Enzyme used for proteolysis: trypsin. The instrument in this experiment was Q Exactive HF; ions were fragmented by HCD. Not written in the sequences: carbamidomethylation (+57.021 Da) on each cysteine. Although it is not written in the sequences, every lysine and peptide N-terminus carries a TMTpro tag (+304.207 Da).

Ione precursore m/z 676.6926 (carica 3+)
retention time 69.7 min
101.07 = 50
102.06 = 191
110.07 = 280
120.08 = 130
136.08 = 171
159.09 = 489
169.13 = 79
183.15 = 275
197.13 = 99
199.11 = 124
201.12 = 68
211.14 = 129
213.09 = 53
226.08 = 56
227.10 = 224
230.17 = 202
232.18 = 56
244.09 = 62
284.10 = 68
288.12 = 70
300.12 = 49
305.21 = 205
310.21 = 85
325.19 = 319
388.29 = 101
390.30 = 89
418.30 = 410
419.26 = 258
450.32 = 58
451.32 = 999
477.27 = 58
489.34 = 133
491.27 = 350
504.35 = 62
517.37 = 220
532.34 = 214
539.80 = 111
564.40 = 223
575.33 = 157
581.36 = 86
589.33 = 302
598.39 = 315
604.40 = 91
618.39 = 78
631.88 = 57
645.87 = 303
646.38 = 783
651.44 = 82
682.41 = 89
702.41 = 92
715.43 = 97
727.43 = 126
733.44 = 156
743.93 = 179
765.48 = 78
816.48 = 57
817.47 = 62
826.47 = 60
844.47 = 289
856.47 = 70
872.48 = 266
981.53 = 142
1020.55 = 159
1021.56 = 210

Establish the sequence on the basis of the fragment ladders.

Precursor neutral mass is 2027.056 Da (m/z 676.6926, charge state 3+).

y-ion series, C-terminus onward, starting at 19.018 (water plus a proton):
y1 451.32: +432.30 = K(+304.21)
y2 598.39: +147.07 = F
y3 727.43: +129.04 = E
y4 856.47: +129.04 = E
Remainder from the last y ion to MH+: 1171.59 = a gap of unknown composition

Take a proton (1.007) as the start and read the b series from the N-terminus:
b1 419.26: +418.25 = N with the terminal +304.21
b2 532.34: +113.08 = L/I
b3 646.38: +114.04 = N
b5 872.48: +226.10 = perhaps E + P (order unknown)

b 872.48 plus y 856.47 differs from the neutral mass plus two protons by 300.12 = perhaps H + Y, or N + W (order unknown)

That gives NLN<gap 226.10><gap 300.12>EEFK; these steps do not settle the rest. Each L may be isoleucine.

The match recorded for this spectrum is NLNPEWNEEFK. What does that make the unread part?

Gap 226.10 -> PE (226.095)
Gap 300.12 -> WN (300.122)
Calculated mass 2027.061 Da; observed 2027.056 Da.

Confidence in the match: confident
Identified fragments: 102.06 = imm(E), 120.08 = imm(F), 159.09 = imm(W), 305.21 = whole tag, 325.19 = int(LNP), 419.26 = b1, 451.32 = y1, 504.35 = a2, 532.34 = b2, 581.36 = y2-NH3, 598.39 = y2, 618.39 = a3, 646.38 = b3, 727.43 = y3, 856.47 = y4, 872.48 = b5